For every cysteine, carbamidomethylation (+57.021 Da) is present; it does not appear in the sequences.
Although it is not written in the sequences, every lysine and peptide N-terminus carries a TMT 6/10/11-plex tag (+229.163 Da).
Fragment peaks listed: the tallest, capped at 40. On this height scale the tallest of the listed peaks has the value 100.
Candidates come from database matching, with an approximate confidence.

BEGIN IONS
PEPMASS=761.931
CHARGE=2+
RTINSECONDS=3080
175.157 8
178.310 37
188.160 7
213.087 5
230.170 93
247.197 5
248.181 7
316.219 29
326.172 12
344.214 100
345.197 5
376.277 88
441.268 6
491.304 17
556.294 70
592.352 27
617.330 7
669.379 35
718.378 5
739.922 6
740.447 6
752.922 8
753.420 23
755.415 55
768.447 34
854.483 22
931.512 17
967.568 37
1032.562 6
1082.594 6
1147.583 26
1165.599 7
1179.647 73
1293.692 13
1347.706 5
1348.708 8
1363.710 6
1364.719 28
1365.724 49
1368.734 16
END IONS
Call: NPDLVYTDK
Estimated probability: 0.99
Close rivals: none
Mods: only the fixed ones | Formula: C63[13C]8H113N13[15N]2O21 | Calculated mass: 1521.8445 Da | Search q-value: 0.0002 | Precursor neutral mass: 1521.847 Da | Order not fixed by the main ion series: none
Peak identities:
376.28  y1
491.30  y2
592.35  y3
755.42  y4
854.48  y5
967.57  y6
1082.59  y7
1179.65  y8
344.21  b1
441.27  b2
556.29  b3
669.38  b4
768.45  b5
931.51  b6
1032.56  b7
1147.58  b8
316.22  a1
752.92  prec-H2O^2+
753.42  prec-NH3^2+
213.09  internal-PD
326.17  internal-PDL
230.17  cleaved tag

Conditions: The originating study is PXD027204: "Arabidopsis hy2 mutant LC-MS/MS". Organism(s): Arabidopsis thaliana. Sample details: strain: Col-4; material: seedlings; genotype: wild type; medium: half-strength Murashige and Skoog, 1% sucrose, agar; fraction: 5. The proteins underwent trypsin digestion. Data were collected with HCD fragmentation on Orbitrap Fusion Lumos.